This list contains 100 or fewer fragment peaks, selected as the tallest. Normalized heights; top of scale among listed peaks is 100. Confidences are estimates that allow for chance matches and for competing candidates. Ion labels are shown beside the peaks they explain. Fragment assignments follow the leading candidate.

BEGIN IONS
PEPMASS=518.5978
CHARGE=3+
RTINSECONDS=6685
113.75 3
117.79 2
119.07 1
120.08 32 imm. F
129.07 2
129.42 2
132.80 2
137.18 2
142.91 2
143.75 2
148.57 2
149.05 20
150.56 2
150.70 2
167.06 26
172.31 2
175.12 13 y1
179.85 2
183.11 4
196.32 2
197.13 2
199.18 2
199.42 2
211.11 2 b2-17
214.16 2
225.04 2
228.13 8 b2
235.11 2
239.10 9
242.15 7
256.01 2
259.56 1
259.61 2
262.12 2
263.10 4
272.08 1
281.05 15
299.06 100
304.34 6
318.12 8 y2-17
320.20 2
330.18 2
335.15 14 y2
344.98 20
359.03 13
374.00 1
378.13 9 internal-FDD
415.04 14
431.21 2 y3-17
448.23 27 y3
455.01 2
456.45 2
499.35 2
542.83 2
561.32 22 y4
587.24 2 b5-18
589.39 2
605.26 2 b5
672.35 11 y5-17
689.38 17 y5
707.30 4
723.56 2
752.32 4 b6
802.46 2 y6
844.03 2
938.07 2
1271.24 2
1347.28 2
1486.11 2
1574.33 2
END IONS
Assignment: LNFDDFLQIIC[+57.0215]R
Probability: 0.99
Theoretical neutral mass: 1552.7708 Da
Mass error: +0.5 ppm
Cleavages seen: 8 of 11

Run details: For digestion, trypsin was used. Instrument used: Q Exactive.